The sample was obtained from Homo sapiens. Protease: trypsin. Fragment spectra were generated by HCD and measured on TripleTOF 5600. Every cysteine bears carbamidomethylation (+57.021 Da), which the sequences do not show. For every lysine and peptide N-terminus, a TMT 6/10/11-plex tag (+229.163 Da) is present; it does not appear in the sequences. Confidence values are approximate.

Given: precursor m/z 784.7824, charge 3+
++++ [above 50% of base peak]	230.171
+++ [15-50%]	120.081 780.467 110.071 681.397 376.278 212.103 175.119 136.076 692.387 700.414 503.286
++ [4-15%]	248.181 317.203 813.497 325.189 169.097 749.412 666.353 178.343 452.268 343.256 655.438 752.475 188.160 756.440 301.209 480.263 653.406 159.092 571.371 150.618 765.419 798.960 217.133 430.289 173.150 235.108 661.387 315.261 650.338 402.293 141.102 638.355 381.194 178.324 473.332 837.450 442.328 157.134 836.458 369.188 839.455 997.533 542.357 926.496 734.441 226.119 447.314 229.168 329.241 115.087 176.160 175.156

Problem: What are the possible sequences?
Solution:
  SIFDFSALKELLSGPNR (very high)

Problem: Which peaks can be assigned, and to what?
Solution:
175.119	y_1
756.440	y_7
317.203	b_1
430.289	b_2
692.387	b_4
839.455	b_5
926.496	b_6
997.533	b_7
734.441	b_9^2+
798.960	b_10^2+
369.188	y_3-NH3
402.293	a_2
120.081	immonium F
230.171	tag ion

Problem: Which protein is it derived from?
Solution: Phosphoglucomutase-1 (PGM1, P36871), residues 201 to 217.

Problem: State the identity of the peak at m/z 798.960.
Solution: The ion observed at m/z 798.960 is b_10^2+. It represents the first 10 residues (SIFDFSALKE), charge 2+.

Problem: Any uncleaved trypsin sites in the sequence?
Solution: Number missed: 1, directly after K9.

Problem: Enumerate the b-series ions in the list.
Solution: b1, b2, b4, b5, b6, b7, b9 and b10.